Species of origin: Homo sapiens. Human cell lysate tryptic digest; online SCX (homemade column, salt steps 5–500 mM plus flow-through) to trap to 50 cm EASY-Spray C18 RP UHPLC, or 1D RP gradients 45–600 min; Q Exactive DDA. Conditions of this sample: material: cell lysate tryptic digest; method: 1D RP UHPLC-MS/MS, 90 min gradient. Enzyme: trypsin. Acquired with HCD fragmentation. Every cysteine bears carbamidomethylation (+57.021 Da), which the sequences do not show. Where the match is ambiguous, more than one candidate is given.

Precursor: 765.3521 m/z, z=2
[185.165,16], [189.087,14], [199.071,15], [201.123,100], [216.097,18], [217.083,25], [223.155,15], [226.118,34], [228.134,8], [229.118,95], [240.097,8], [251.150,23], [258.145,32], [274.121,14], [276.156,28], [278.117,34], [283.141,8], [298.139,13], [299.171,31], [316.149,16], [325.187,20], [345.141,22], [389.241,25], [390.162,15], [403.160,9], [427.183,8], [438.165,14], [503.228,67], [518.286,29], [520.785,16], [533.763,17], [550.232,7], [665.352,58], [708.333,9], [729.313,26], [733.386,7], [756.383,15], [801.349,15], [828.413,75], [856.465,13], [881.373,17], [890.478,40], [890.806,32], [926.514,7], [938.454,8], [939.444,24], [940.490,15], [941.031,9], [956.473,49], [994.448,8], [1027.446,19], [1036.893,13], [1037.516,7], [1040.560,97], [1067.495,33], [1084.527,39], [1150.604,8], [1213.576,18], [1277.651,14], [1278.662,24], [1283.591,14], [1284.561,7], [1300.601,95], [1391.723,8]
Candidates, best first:
1. VESEQQYFEIEK via the M+1 peak [very likely]
Chemical formula: C68H101N15O25
Monoisotopic mass: 1527.7093 Da
Cleavages seen: 9 of 11
Protein: Nucleoprotein TPR (TPR, P12270)
Neutral mass: 1528.690 Da (M+1 peak)
Residues the ladder does not order: V1-E2, E11-K12
Peaks accounted for:
ion	m/z
internal ES-CO	189.09
internal ES-H2O	199.07
a2	201.12
internal ES	217.08
b2	229.12
y2-H2O	258.15
y2	276.16
b3-H2O	298.14
b3	316.15
internal SEQ	345.14
y3	389.24
b4-H2O	427.18
y4	518.29
y8-H2O 2+	533.76
y5	665.35
y6	828.41
y7-H2O	938.45
y7-NH3	939.44
y7	956.47
y8-NH3	1067.50
y8	1084.53
y9	1213.58
y10-NH3	1283.59
y10	1300.60